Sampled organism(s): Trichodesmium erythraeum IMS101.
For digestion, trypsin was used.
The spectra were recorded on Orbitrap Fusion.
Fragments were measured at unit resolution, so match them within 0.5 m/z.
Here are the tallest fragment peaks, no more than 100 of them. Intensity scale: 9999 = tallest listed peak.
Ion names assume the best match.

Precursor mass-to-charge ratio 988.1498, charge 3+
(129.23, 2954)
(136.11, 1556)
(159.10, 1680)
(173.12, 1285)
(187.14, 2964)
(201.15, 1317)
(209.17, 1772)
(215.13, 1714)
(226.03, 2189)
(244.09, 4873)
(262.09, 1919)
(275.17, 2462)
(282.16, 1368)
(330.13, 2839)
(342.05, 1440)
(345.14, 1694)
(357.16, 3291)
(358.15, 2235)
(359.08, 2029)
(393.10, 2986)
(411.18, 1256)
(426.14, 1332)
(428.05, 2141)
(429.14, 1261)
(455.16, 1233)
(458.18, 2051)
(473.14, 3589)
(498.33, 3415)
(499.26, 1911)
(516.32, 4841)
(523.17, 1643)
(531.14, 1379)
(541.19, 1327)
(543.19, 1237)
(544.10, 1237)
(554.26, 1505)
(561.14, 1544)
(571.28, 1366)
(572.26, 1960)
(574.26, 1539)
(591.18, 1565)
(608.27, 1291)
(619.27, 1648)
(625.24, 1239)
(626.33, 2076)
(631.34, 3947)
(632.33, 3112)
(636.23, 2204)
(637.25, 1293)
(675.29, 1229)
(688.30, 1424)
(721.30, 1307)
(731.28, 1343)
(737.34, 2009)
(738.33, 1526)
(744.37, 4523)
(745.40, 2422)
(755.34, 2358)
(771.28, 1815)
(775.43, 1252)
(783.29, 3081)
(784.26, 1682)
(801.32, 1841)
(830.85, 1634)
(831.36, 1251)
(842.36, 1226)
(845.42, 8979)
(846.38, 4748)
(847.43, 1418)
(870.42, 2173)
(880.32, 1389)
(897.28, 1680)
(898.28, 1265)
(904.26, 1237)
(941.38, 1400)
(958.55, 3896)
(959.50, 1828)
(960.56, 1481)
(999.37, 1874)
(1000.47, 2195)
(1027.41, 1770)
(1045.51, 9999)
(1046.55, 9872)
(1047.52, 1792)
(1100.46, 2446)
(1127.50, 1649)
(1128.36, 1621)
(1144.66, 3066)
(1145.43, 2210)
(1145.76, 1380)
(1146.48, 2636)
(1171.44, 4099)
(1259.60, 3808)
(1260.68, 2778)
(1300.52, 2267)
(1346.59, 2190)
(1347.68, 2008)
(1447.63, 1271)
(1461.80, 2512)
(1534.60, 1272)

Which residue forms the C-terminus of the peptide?
K = lysine.

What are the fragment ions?
y_2 +KK	275.17
y_4 +QL	516.32
y_5 +D	631.34
y_6 +L	744.37
y_7 +T	845.42
y_8 +L	958.55
y_9 +S	1045.51
y_10 +V	1144.66
y_11 +D	1259.60
y_13 +DS	1461.80
y_13++	731.28
b_2 +DK	244.09
b_4 +ND	473.14
b_5 +Y	636.23
b_6 +F	783.29
b_7 +N	897.28
y_4-H2O	498.33
b_2-H2O	226.03
b_4-H2O	455.16
b_7-NH3	880.32
b_8-NH3	1027.41
a_3	330.13
a_5	608.27
a_6	755.34
imm(Y)	136.11
y_6 isotope	745.40
b_6 isotope	784.26
y_7 isotope	846.38
y_11 isotope	1260.68

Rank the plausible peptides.
DKNDYFNFTLDQDSDVSLTLDQLKK
Probability correct: 0.99

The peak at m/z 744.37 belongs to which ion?
m/z 744.37 is due to y_6, that is, the last 6 residues (LDQLKK), charge 1+.

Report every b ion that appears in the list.
b2, b4, b5, b6 and b7.